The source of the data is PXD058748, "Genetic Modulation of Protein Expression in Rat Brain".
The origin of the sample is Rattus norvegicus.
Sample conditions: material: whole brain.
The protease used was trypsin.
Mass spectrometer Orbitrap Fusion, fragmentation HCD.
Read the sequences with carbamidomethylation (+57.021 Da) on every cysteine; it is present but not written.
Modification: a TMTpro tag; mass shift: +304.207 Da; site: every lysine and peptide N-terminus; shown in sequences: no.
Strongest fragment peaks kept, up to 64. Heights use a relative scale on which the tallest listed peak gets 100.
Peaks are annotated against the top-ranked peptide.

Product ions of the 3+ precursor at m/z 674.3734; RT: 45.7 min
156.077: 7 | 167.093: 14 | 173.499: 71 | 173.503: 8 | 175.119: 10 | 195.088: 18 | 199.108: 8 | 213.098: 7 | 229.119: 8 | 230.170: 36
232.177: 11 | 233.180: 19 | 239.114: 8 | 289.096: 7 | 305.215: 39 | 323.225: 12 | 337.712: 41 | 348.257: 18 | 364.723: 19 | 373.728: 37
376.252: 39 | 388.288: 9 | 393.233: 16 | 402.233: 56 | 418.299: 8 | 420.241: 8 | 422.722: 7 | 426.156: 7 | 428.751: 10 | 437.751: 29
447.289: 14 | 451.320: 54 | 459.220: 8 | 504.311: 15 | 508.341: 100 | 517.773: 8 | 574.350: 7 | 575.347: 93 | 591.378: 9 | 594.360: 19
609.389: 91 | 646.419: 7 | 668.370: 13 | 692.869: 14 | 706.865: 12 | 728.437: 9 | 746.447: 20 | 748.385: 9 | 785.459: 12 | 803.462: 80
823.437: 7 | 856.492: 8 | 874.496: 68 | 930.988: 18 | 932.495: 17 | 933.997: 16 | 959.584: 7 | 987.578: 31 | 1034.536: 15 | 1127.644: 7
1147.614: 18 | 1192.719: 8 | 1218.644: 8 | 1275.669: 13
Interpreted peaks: y1 (451.320), y2 (508.341), y3 (609.389), y4 (746.447), y4^2 (373.728), y7 (1034.536), y7^2 (517.773), y14^2 (823.437), b1 (376.252), b2 (447.289), b3 (504.311), b4 (575.347), b6 (803.462), b7 (874.496), b8 (987.578), b9 (1147.614), b10 (1218.644), b11 (1275.669), b12^2 (706.865), y3-H2O (591.378), y4-H2O (728.437), y4-H2O^2 (364.723), y5-H2O^2 (393.233), y6-H2O^2 (428.751), b7-H2O (856.492), b13-H2O^2 (748.385), a1 (348.257), a8 (959.584), prec-H2O^3 (668.370), GH-CO internal (167.093), GH internal (195.088), VE internal (229.119), HT internal (239.114), CAG internal (289.096), CAGH internal (426.156), cleaved tag (305.215)
Possible sequences:
- AAGAVEALCAGHTGK - almost certain, 99%
PTMs: only the fixed ones | Explained intensity: 66% | Bonds covered: 13 of 14 | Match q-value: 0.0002 | Protein match: Protein phosphatase 6, regulatory subunit 2 (Ppp6r2, A0A0G2JV49) | Protein positions: 830-844 | Residues the ladder does not order: V5-E6